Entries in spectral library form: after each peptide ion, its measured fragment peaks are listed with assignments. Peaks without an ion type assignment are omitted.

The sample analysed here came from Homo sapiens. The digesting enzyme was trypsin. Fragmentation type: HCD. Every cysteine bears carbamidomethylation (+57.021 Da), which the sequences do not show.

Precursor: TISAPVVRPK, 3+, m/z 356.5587
129.104  32 "y(1)-H2O", 131.082  173 "int. SA-CO", 147.114  13 "y(1)", 159.078  69 "int. SA", 187.145  1000 "a(2)", 197.130  125 "b(2)-H2O",
215.140  57 "b(2)", 244.167  33 "y(2)", 256.179  33 "int. VR", 348.233  741 "y(6)(2+)", 383.243  18 "y(3)-NH3", 400.270  65 "y(3)",
499.337  541 "y(4)", 598.405  302 "y(5)", 695.460  258 "y(6)"
Certainty: confident

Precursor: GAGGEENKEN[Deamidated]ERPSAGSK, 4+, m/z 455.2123
129.066  367 "b(2)", 129.102  835 "y(1)-H2O", 130.086  228 "y(1)-NH3", 147.113  405 "y(1)", 186.087  47 "b(3)", 216.098  84 "int. SAG",
234.145  88 "y(2)", 244.093  315 "int. GGE", 291.167  67 "y(3)", 351.698  84 "y(7)(2+)", 373.135  62 "int. EEN", 373.171  48 "int. KEN[Deamidated]",
407.215  107 "y(8)-H2O(2+)", 416.219  1000 "y(8)(2+)", 473.734  46 "y(9)(2+)", 501.232  102 "int. EENK", 538.255  174 "y(10)(2+)", 544.921  216 "y(15)(3+)",
546.288  188 "y(6)", 563.927  706 "y(16)(3+)", 593.792  84 "y(11)-NH3(2+)", 602.301  176 "y(11)(2+)", 659.325  214 "y(12)(2+)", 714.845  106 "y(13)-H2O(2+)",
723.849  127 "y(13)(2+)", 728.822  76 "b(14)(2+)", 779.360  222 "y(14)-H2O(2+)", 831.434  89 "y(8)", 946.464  84 "y(9)", 1057.494  60 "y(10)-H2O",
1075.510  85 "y(10)"
Certainty: confident

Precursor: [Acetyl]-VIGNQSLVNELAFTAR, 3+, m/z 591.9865
102.055  153 "imm(E)", 114.091  226 "a(1)", 120.081  795 "imm(F)", 175.118  208 "y(1)", 201.124  133 "int. SL", 227.175  352 "a(2)",
244.093  189 "int. NE", 347.205  118 "y(3)", 426.236  168 "b(4)", 494.278  349 "y(4)", 554.295  238 "b(5)", 565.309  1000 "y(5)",
623.324  307 "b(6)-H2O", 641.326  480 "b(6)", 678.390  467 "y(6)", 807.447  243 "y(7)", 903.482  232 "y(8)-H2O", 921.476  924 "y(8)",
1020.567  390 "y(9)"
Certainty: confident